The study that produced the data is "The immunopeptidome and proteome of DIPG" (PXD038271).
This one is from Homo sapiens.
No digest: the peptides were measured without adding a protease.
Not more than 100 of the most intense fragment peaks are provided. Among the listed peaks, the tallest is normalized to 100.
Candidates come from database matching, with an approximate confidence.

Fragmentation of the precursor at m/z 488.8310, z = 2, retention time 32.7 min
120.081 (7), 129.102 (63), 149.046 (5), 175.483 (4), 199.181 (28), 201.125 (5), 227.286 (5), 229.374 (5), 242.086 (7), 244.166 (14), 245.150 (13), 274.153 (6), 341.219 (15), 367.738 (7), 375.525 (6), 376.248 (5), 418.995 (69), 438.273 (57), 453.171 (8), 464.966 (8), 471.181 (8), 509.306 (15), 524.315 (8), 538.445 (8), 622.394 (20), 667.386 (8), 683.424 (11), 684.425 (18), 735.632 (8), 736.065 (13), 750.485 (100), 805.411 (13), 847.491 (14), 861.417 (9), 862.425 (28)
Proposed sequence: IIKLAPPPK
Confidence: 99%
Chemical formula: C48H85N11O10
Calculated mass: 975.6481 Da
Explained intensity: 51%
Bonds covered: 6 of 8
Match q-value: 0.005
Protein: Astrocytic phosphoprotein PEA-15 (PEA15, Q15121)
Taxon: Homo sapiens
Measured neutral mass: 975.647 Da
Residues whose order the peaks leave open: P8-K9
Ions assigned: 244.17 is y2, 341.22 is y3, 438.27 is y4, 509.31 is y5, 622.39 is y6, 750.49 is y7, 129.10 is y1-H2O, 199.18 is a2